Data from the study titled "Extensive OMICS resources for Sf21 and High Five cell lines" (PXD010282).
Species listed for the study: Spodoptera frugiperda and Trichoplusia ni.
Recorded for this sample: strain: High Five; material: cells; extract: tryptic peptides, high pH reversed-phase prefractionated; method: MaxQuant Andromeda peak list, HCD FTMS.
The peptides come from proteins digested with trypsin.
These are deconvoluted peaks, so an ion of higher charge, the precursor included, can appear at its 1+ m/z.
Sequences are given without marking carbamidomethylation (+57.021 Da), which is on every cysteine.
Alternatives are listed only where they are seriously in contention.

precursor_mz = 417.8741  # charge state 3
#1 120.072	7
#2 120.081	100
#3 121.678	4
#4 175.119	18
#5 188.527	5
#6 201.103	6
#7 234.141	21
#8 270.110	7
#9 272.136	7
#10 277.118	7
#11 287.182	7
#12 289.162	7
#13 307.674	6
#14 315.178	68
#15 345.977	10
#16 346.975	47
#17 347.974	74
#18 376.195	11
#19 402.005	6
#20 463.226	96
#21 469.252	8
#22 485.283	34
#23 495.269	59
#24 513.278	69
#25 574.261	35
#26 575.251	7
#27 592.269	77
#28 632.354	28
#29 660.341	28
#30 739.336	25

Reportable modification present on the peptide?
Nope.

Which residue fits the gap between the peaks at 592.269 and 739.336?
A residue mass of 147.068, that of phenylalanine (F), matches the observed gap of 147.067.

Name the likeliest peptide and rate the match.
RSAPTFESSNR
Reliability: 0.99

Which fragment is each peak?
120.08 is imm F, 175.12 is y1, 272.14 is y2-NH3, 277.12 is int. FE, 287.18 is a3, 289.16 is y2, 315.18 is b3, 376.20 is y3, 463.23 is y4, 485.28 is a5, 495.27 is b5-H2O, 513.28 is b5, 574.26 is y5-H2O, 592.27 is y5, 632.35 is a6, 660.34 is b6, 739.34 is y6

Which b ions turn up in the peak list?
b3, b5 and b6.

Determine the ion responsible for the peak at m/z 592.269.
It is y5 at m/z 592.269: the last 5 residues (ESSNR), charge 1+.

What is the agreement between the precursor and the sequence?
theoretical_mz=417.8741; error=+0.1 ppm.